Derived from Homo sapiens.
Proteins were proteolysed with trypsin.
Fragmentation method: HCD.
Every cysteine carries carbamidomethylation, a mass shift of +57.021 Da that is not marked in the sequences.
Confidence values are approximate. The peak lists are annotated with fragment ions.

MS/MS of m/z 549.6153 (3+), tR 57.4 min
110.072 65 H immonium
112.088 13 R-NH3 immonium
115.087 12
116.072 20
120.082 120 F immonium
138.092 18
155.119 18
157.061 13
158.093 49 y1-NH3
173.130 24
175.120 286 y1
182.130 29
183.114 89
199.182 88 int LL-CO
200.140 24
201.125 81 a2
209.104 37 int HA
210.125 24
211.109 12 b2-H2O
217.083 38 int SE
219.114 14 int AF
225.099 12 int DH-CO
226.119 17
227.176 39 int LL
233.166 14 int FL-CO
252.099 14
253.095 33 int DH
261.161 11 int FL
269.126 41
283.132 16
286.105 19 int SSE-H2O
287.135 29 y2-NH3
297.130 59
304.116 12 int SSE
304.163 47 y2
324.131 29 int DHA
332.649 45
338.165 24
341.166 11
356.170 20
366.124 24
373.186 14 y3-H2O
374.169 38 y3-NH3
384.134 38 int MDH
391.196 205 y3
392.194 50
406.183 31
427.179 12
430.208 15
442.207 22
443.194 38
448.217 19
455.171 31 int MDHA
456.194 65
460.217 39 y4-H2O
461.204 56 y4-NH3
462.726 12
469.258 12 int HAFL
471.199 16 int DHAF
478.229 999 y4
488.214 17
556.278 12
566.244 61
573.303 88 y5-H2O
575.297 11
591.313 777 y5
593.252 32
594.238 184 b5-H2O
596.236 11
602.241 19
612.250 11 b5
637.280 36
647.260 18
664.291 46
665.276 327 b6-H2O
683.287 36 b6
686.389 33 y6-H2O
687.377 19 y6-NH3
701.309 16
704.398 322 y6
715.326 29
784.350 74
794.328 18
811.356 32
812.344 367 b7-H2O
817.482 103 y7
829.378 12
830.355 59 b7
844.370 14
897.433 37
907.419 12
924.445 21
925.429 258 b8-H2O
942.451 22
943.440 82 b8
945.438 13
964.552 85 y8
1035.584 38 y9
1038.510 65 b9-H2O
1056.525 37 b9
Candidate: Q[Deamidated]VMDHAFLLLSSER, 0.85; else QVMDHAFLLLSSER at M+1, 0.15
Deamidation and a 13C precursor both add about 1 Da.
PTMs: deamidation on Q1
Chemical formula: C72H115N19O23S
Theoretical neutral mass: 1645.8134 Da
Error: +6.5 ppm
Protein match: Protein-glutamine gamma-glutamyltransferase 4 (TGM4, P49221)
Location: 449-462
Neutral mass: 1645.824 Da
Residues whose order the peaks leave open: Q1-H5